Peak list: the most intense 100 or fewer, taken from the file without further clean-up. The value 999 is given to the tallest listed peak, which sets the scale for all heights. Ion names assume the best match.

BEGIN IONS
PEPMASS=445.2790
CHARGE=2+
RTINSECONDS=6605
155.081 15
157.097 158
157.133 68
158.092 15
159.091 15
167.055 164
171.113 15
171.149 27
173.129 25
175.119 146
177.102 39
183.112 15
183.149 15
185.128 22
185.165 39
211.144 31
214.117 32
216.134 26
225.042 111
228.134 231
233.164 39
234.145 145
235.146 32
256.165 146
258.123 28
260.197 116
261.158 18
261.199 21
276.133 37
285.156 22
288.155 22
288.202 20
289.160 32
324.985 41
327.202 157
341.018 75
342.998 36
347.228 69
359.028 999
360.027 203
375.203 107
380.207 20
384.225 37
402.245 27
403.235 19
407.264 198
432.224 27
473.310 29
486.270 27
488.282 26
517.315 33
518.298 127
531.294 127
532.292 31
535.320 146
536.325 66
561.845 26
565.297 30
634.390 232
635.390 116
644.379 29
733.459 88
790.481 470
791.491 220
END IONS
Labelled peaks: y2 +IK (260.197), y3 +F (407.264), y4 +Q (535.320), y5 +V (634.390), y6 +V (733.459), y7 +G (790.481), b2 +VG (157.097), b3 +V (256.165), y4-H2O (517.315), y4-NH3 (518.298), internal VVQ (327.202), internal VQF (375.203), internal GVVQ (384.225), y2 M+1 (261.199), y4 M+1 (536.325), y5 M+1 (635.390), y7 M+1 (791.491)
Best match: VGVVQFIK
How sure: 99%
Mods: none
Elemental formula: C43H72N10O10
Monoisotopic mass: 888.5433 Da
Source protein: Corrinoid adenosyltransferase (cobO, Q9I472)
Location: 64-71

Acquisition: The biological source of the sample is Pseudomonas aeruginosa PAO1. Sample details: material: cells; medium: M9 minimal medium; time: 16 h (mid-log phase). Enzymatic digestion was performed using trypsin. Acquisition was done on Q Exactive.